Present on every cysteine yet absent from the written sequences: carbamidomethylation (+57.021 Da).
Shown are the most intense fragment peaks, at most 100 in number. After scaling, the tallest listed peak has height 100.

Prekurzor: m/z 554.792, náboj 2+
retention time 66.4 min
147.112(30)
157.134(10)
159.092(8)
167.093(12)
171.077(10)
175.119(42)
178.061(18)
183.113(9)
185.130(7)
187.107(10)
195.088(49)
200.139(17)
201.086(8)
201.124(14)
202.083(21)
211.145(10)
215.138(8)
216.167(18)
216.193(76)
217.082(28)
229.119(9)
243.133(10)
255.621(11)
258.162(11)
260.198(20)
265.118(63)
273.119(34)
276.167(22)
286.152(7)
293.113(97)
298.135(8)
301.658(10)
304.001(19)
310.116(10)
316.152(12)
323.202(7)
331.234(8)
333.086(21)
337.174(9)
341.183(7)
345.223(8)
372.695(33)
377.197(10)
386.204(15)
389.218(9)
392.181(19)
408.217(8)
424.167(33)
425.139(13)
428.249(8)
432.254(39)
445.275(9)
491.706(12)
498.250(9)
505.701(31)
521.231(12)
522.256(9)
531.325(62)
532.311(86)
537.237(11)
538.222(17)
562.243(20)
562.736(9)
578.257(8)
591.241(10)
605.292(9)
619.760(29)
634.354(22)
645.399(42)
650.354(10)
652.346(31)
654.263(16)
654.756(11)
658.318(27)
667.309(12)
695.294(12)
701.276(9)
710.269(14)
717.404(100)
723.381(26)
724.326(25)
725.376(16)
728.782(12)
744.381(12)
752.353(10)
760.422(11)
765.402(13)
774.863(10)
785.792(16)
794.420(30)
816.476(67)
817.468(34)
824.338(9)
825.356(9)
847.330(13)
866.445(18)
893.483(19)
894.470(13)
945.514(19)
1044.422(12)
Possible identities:
1) YEVWVSAVR - 0.99
Formula: C52H77N13O14 | Cleavages seen: 7 of 8 | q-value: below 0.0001 | Protein's organism: Bos taurus | Observed mass: 1107.569 Da
Fragment assignments:
- 159.092: imm. W
- 175.119: y1
- 265.118: a2
- 293.113: b2
- 345.223: y3
- 392.181: b3
- 432.254: y4
- 531.325: y5
- 578.257: b4
- 717.404: y6
- 816.476: y7
- 945.514: y8

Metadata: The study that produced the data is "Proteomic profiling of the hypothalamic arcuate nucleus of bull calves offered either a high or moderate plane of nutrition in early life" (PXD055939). Biological source: Bos taurus. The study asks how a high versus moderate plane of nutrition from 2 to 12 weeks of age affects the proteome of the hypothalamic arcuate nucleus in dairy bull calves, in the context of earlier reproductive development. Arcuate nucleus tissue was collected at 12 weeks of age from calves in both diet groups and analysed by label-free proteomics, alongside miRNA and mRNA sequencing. Tissue homogenised with beads, protein extracted and digested with the PreOmics iST kit; peptides in 3% acetonitrile/0.1% formic acid analysed by label-free nanoLC-MS/MS on an M-Class UPLC coupled to a Q Exactive HF-X; MaxQuant/Andromeda search. Recorded for this sample: material: hypothalamic arcuate nucleus. The proteins underwent trypsin digestion. Fragmentation mode: HCD.